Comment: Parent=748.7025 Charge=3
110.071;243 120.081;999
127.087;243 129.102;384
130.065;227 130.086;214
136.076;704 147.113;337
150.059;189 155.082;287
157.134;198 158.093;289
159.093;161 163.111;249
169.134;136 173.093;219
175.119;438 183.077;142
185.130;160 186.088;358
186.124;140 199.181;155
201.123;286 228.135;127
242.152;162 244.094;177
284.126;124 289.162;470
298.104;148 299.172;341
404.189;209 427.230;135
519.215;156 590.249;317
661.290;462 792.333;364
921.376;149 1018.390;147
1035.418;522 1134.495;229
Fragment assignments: y1 +R at 175.119, y2 +N at 289.162, y3 +D at 404.189, y4 +D at 519.215, y5 +A at 590.249, y6 +A at 661.290, y7 +M at 792.333, y8 +E at 921.376, y9 +N at 1035.418, y10 +V at 1134.495, b2 +NA at 186.088, b3 +I at 299.172, b4 +Q at 427.230, y9-NH3 at 1018.390, a2 at 158.093, internal AI-CO at 157.134, internal AI at 185.130, internal LS at 201.123, internal IQ at 242.152, internal NE at 244.094
Interpretation: NAIQLSIEQLVNEMAADDNR
Assignment confidence: 0.99
PTMs: none
Theoretical neutral mass: 2243.0852 Da
Precursor mass error: +0.2 ppm
Share of listed intensity explained: 51%
Cleavages seen: 13 of 19
Organism: Oryctolagus cuniculus

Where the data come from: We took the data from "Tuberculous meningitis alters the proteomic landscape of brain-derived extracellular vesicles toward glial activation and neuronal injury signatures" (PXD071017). Sample from Oryctolagus cuniculus. Sample conditions: material: brain-derived extracellular vesicles. The protease here was trypsin. The measurements were made on Orbitrap Exploris 240.